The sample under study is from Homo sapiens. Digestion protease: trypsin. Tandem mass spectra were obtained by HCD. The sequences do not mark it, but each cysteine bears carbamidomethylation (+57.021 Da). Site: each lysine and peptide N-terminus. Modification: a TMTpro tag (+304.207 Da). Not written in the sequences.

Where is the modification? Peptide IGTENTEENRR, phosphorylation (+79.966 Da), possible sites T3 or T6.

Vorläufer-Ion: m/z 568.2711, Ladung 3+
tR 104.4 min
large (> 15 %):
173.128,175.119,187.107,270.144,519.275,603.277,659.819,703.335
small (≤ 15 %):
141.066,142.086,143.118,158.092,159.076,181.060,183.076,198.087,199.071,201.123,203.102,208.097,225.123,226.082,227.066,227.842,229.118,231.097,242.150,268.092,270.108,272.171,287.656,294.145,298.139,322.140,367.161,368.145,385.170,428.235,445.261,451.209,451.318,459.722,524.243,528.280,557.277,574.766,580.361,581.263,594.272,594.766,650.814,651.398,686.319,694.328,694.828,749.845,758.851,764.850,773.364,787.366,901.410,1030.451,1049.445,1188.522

For y7 2+ at 459.722 and y8 2+ at 524.243, T3 gives a match and placement on T6 gives none. The modification is located at T3, i.e. IGT(ph)ENTEENRR.

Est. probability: 90%
Fragment annotation: y1-NH3 at 158.092, y1 at 175.119, y4 2+ at 287.656, y3-NH3 at 428.235, y3 at 445.261, y7-NH3 2+ at 451.209, y7 2+ at 459.722, y8 2+ at 524.243, y4-NH3 at 557.277, y10-H3PO4 2+ at 594.272, y5-NH3 at 686.319, b10 2+ at 764.850, y6-NH3 at 787.366, y7-NH3 at 901.410, y8-NH3 at 1030.451